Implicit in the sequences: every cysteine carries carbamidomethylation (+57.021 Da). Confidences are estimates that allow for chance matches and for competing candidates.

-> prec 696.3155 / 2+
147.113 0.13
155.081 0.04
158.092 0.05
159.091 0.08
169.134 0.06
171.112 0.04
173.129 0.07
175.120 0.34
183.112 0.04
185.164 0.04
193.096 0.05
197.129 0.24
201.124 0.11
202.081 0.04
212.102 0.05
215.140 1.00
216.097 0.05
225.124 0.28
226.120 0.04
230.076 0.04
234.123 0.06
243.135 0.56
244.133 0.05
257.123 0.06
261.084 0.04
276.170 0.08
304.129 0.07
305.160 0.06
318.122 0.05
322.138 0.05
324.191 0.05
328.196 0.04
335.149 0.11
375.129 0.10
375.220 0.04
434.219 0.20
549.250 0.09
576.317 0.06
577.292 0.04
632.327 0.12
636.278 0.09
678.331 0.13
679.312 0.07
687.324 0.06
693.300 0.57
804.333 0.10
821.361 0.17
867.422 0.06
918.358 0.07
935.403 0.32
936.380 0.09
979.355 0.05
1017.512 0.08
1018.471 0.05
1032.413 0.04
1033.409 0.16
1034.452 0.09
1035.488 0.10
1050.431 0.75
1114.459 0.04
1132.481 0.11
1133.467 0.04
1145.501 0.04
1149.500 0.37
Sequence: [Acetyl]-SLVDNQGSDVCR [more likely than not]
Precursor neutral mass: 1390.616 Da
Explained peaks:
147.113 0.13 "unassigned"
155.081 0.04 "unassigned"
158.092 0.05 "y1-NH3"
159.091 0.08 "unassigned"
169.134 0.06 "unassigned"
171.112 0.04 "unassigned"
173.129 0.07 "unassigned"
175.120 0.34 "y1"
183.112 0.04 "unassigned"
185.164 0.04 "unassigned"
193.096 0.05 "unassigned"
197.129 0.24 "unassigned"
201.124 0.11 "unassigned"
202.081 0.04 "unassigned"
212.102 0.05 "unassigned"
215.140 1.00 "a2"
216.097 0.05 "unassigned"
225.124 0.28 "b2-H2O"
226.120 0.04 "unassigned"
230.076 0.04 "unassigned"
234.123 0.06 "unassigned"
243.135 0.56 "b2"
244.133 0.05 "unassigned"
257.123 0.06 "unassigned"
261.084 0.04 "unassigned"
276.170 0.08 "unassigned"
304.129 0.07 "unassigned"
305.160 0.06 "unassigned"
318.122 0.05 "y2-NH3"
322.138 0.05 "unassigned"
324.191 0.05 "b3-H2O"
328.196 0.04 "unassigned"
335.149 0.11 "y2"
375.129 0.10 "unassigned"
375.220 0.04 "unassigned"
434.219 0.20 "y3"
549.250 0.09 "y4"
576.317 0.06 "unassigned"
577.292 0.04 "unassigned"
632.327 0.12 "unassigned"
636.278 0.09 "y5"
678.331 0.13 "unassigned"
679.312 0.07 "unassigned"
687.324 0.06 "unassigned"
693.300 0.57 "y6"
804.333 0.10 "y7-NH3"
821.361 0.17 "y7"
867.422 0.06 "unassigned"
918.358 0.07 "unassigned"
935.403 0.32 "y8"
936.380 0.09 "unassigned"
979.355 0.05 "unassigned"
1017.512 0.08 "unassigned"
1018.471 0.05 "unassigned"
1032.413 0.04 "y9-H2O"
1033.409 0.16 "y9-NH3"
1034.452 0.09 "unassigned"
1035.488 0.10 "unassigned"
1050.431 0.75 "y9"
1114.459 0.04 "unassigned"
1132.481 0.11 "y10-NH3"
1133.467 0.04 "unassigned"
1145.501 0.04 "unassigned"
1149.500 0.37 "y10"

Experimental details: The biological source of the sample is Bombyx mori. The sample: material: whole animal; time: pupa, day 3 post-pupation; stage: pupa. Peptides were produced with trypsin as the protease. Setup: Orbitrap Exploris 480, HCD.